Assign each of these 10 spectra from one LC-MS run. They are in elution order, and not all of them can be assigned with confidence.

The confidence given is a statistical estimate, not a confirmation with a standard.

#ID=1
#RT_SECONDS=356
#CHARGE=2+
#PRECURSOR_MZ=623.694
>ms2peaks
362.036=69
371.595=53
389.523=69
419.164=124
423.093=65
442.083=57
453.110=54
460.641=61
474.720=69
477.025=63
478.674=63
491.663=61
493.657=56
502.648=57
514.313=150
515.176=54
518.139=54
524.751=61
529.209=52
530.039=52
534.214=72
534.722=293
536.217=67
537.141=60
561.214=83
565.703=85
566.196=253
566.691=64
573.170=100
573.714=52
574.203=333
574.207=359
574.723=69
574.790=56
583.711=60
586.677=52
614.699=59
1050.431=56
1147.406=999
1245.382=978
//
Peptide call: no peptide assigned

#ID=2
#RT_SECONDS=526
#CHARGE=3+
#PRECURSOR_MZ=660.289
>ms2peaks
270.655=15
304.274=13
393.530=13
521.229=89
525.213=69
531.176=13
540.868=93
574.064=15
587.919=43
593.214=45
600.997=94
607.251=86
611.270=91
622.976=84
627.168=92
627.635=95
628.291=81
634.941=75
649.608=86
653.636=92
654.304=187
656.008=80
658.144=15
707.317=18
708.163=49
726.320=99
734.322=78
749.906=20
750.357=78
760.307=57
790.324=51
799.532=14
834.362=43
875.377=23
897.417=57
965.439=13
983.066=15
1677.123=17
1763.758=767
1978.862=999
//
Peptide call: unidentified

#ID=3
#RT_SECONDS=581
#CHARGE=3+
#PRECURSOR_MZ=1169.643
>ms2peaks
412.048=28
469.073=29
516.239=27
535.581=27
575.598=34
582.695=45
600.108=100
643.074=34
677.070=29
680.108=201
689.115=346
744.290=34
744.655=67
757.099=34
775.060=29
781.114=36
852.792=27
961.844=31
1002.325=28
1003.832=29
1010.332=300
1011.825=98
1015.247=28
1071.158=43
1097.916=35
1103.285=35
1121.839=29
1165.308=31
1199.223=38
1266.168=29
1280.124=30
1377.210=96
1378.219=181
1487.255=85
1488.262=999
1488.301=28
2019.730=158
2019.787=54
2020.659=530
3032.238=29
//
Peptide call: unidentified

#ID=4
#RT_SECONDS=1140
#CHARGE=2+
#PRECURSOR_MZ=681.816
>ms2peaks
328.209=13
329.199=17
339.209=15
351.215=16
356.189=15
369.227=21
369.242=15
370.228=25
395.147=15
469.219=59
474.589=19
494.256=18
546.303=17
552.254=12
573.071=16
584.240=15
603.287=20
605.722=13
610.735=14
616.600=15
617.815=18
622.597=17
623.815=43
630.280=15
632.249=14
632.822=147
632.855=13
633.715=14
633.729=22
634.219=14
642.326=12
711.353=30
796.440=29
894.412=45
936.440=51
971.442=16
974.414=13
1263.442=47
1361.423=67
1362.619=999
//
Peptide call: no peptide assigned

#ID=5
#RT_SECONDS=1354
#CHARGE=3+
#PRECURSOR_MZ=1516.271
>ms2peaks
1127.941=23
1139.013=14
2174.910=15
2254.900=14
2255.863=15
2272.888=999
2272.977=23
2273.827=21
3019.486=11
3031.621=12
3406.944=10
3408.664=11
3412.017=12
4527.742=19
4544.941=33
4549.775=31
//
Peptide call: no confident match

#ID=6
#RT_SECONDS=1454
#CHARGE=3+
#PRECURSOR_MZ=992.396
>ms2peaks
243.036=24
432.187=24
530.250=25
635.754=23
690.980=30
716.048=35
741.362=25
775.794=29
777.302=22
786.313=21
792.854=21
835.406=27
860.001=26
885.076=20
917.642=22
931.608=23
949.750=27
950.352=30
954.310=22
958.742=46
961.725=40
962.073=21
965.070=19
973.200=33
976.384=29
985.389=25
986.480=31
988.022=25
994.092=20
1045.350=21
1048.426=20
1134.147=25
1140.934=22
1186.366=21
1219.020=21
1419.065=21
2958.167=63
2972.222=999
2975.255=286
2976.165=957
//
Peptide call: unknown

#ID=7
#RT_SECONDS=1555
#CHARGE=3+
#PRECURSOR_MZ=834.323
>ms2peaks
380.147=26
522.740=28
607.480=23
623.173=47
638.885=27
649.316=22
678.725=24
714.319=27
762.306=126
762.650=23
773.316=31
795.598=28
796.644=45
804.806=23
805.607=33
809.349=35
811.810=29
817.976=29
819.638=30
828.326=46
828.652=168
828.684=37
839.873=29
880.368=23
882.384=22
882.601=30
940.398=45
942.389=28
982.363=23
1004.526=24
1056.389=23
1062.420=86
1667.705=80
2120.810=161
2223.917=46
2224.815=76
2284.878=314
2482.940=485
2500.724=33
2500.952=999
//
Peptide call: DTYY[Phospho]DFDAEAADHKQEEDMK
Probability correct: 0.85
Marked peaks: 380.15 is b3 | 522.74 is y8²⁺ | 623.17 is b4 | 762.31 is y6-NH3 | 828.33 is prec-H2O³⁺ | 828.65 is prec-NH3³⁺ | 882.38 is y15²⁺ | 2284.88 is y18 | 2500.95 is prec

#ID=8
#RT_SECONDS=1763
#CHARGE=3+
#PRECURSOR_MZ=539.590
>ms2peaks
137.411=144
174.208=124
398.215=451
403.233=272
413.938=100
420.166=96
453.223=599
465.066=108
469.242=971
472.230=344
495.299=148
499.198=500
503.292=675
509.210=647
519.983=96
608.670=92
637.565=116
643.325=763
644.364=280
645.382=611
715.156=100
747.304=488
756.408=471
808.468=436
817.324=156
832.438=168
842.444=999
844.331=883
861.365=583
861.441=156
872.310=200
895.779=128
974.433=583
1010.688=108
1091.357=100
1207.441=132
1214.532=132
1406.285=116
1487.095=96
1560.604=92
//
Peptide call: KTGQPMINLY[Phospho]TDR
Probability correct: 0.70
Marked peaks: 643.33 is b6 | 747.30 is y5 | 756.41 is b7 | 844.33 is y6-NH3 | 861.37 is y6 | 974.43 is y7

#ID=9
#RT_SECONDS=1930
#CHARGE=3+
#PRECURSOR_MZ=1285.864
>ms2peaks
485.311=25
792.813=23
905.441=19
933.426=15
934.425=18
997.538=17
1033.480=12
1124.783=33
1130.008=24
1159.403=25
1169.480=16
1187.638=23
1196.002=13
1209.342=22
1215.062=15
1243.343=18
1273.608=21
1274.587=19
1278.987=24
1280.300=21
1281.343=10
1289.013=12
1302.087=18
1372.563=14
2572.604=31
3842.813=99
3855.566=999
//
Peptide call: unassigned

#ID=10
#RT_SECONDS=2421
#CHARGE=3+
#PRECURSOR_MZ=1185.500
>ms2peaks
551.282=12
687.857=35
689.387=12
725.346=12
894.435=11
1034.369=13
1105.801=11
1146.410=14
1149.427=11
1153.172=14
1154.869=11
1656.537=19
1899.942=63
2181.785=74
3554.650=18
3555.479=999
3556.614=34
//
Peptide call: unidentified

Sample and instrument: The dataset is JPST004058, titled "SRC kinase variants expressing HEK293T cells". The sample was sourced from Homo sapiens. Sample details: strain: HEK293T; material: cell lysate; extract: TiO2 phosphopeptide enrichment. Cleaved with trypsin.